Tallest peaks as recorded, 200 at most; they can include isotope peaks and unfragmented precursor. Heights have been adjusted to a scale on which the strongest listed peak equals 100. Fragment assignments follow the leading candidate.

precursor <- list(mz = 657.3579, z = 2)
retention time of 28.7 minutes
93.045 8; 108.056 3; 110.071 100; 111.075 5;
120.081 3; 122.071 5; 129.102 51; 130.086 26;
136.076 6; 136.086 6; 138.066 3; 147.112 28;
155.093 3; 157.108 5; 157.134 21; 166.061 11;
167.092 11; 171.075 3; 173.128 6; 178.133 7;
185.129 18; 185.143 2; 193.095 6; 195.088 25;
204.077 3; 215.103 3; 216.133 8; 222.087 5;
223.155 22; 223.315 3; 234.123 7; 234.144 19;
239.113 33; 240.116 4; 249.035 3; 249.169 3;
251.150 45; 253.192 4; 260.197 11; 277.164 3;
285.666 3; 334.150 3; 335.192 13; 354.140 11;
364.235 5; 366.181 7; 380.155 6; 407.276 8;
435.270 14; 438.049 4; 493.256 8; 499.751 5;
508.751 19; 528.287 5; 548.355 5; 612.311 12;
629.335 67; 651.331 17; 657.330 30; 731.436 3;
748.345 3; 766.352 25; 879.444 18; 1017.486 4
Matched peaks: 147.112 [y1], 234.144 [y2], 335.192 [y3], 493.256 [y5], 651.331 [y7], 766.352 [y8], 879.444 [y9], 508.751 [y10²⁺], 185.129 [b2], 435.270 [b4], 548.355 [b5], 129.102 [y1-H2O], 130.086 [y1-NH3], 216.133 [y2-H2O], 748.345 [y8-H2O], 499.751 [y10-H2O²⁺], 157.134 [a2], 407.276 [a4], 223.155 [internal IH-CO], 251.150 [internal IH], 364.235 [internal LIH], 110.071 [imm H], 111.075 [imm H 13C]
Matches:
* ALIHLDGTSATSK, probability 99%
Mods: none
Precursor mass error: +2.0 ppm
Explained intensity: 58%
Source protein: Bacterial PH domain protein (BG04_1699, A0A0B6A844)
Protein positions: 58-70
Neutral mass: 1312.701 Da

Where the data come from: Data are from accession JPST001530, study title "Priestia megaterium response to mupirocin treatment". The sample under study is from Priestia megaterium NBRC 15308 = ATCC 14581. Sample conditions: strain: NBRC 15308 (ATCC 14581). Peptides were produced with trypsin as the protease. MS used: Q Exactive.